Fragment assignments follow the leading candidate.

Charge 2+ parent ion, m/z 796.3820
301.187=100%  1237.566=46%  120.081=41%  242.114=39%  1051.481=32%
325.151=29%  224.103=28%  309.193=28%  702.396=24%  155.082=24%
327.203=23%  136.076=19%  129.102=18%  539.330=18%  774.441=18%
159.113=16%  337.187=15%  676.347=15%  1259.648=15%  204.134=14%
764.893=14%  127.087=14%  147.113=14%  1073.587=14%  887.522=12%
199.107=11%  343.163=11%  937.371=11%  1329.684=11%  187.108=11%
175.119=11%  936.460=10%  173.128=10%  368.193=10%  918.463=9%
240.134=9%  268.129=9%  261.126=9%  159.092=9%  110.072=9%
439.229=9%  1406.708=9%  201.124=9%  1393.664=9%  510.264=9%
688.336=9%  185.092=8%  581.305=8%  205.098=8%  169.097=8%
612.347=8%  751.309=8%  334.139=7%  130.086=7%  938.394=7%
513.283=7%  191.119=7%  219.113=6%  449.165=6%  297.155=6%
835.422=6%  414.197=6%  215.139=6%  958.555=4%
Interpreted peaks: 147.113 [y1 +K], 204.134 [y2 +G], 301.187 [y3 +P], 936.460 [y8], 1051.481 [y9 +D], 1237.566 [y10 +W], 155.082 [b2 +GP], 242.114 [b3 +S], 129.102 [y1-H2O], 130.086 [y1-NH3], 187.108 [y2-NH3], 224.103 [b3-H2O], 337.187 [b4-H2O], 127.087 [a2], 173.128 [SI-CO internal], 185.092 [PS internal], 201.124 [SI internal], 120.081 [imm. F], 159.092 [imm. W]
ID: GPSIWDTFC[+57.0215]NIPGK, almost certain, 99%
PTMs: carbamidomethylation on C9
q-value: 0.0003
Protein: beta-glucosidase (SMACR_02293, A0A8S8ZHS7)
Protein positions: 28-41
Organism: Sordaria macrospora
Precursor neutral mass: 1590.749 Da
Order not fixed by the main ion series: G1-P2, T7-I11

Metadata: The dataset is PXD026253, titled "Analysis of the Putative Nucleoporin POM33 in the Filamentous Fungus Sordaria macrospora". Taxon: Sordaria macrospora. Recorded for this sample: material: mycelium; medium: biomalt maize medium (BMM), liquid; time: 3 days growth; extract: anti-TagRFP-T pulldown, in-gel tryptic digest. Protease: trypsin. Mass spectrometer: Q Exactive HF. Multiply charged fragments may be listed at their singly charged m/z, since the data were charge-deconvoluted.